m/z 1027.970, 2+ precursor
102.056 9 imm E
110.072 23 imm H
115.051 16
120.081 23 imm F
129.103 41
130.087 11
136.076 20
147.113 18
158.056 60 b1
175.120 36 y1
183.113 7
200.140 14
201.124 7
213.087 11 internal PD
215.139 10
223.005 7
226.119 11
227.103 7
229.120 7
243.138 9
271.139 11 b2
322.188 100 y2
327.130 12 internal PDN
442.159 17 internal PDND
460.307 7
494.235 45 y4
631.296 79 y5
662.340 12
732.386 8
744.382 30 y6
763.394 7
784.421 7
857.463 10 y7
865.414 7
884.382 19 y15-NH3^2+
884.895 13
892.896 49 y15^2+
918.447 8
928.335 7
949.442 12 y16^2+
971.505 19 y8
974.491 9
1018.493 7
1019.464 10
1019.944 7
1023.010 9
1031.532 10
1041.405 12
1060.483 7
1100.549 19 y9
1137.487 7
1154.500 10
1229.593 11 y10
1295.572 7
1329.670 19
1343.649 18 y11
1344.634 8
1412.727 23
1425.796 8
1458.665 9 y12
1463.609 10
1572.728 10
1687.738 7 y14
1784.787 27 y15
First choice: [+43.0058]-NLPDNDNEENLIHGDFR - 90%
Mods: carbamylation on the N-terminus
Calculated mass: 2053.9090 Da
Explained intensity: 60%
Taxon: Homo sapiens
Neutral mass: 2053.925 Da

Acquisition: The biological material was derived from Homo sapiens. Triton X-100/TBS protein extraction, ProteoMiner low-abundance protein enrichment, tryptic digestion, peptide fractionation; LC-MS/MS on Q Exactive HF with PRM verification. Sample conditions: material: liver tissue; method: LC-MS/MS, Q Exactive HF. For digestion, trypsin was used. For these spectra the fragmentation method was HCD.